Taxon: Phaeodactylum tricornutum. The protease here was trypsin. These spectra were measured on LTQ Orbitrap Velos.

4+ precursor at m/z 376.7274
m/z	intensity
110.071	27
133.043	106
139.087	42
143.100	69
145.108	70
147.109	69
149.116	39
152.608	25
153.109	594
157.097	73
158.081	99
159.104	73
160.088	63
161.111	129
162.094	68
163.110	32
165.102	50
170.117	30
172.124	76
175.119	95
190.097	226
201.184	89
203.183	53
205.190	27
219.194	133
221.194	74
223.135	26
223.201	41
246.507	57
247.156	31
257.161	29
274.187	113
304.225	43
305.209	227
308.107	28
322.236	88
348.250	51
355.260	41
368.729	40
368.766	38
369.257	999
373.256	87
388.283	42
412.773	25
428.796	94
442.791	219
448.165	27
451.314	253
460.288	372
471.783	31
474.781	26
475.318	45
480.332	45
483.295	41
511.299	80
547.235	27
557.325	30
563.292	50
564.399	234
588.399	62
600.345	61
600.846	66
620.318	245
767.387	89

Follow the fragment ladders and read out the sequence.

Converting the precursor at m/z 376.7274 (4+) to neutral mass gives 1502.880 Da.

The y series goes from the C-terminus, and its starting value is water plus a proton (19.018):
y1 175.119: +156.101 = R
y2 274.187: +99.068 = V
y3 373.256: +99.069 = V
y4 460.288: +87.032 = S
y5 620.318: +160.030 = C(+57.02)
y6 767.387: +147.069 = F
The gap from the last y ion to the whole peptide (MH+) is 736.50, which corresponds to K(+304.21) with the terminal +304.21

(+304.21)-K(+304.21)FC(+57.02)SVVR, calculated mass 1502.885 Da, is the peptide that was matched.

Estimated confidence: confident, 99%
Marked peaks: 369.257 is b1++, 460.288 is y4+, 620.318 is y5+, 442.791 is b2++, 274.187 is y2+, 133.043 is imm. C(cam), 175.119 is y1+, 767.387 is y6+, 373.256 is y3+, 557.325 is b4-H2O++, 257.161 is y2-NH3+